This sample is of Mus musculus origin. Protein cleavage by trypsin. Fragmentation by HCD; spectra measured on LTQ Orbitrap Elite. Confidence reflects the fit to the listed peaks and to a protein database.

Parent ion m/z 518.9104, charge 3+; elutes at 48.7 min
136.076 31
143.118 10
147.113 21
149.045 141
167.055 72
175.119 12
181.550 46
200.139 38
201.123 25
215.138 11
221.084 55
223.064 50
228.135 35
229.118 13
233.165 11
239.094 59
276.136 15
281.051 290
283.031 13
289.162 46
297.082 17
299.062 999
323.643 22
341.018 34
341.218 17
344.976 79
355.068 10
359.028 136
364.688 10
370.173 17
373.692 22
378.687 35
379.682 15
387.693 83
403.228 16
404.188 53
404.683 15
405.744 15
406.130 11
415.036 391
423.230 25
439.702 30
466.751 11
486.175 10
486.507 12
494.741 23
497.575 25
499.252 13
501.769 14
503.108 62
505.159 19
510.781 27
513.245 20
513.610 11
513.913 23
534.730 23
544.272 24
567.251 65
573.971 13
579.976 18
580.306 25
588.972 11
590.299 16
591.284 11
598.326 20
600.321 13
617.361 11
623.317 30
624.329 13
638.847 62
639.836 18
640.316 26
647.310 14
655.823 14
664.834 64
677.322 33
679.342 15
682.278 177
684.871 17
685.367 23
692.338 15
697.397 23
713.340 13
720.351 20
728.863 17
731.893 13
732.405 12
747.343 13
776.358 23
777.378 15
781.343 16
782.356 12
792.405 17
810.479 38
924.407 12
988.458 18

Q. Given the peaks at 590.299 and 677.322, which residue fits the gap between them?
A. The spacing of 87.023 matches serine (S), whose residue mass is 87.032.

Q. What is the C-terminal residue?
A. Arginine [R].

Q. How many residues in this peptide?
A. Its length is 14 residues.

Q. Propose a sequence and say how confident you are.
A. FQKGESPVDYDGGR (confidence 99%)

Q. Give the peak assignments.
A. 682.28 (y6) | 387.69 (b7++) | 567.25 (y5) | 404.19 (y4) | 289.16 (y3) | 378.69 (b7-H2O++) | 677.32 (b6) | 136.08 (imm(Y)) | 439.70 (y8++) | 494.74 (b9++) | 513.25 (precursor-NH3+++) | 988.46 (b9) | 781.34 (y7) | 590.30 (b5) | 276.14 (b2) | 175.12 (y1)

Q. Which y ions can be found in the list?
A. y1, y3, y4, y5, y6, y7 and y8.

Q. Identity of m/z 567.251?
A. m/z 567.251 is due to y5, that is, the last 5 residues (YDGGR), charge 1+.

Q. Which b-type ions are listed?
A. b2, b5, b6, b7 and b9.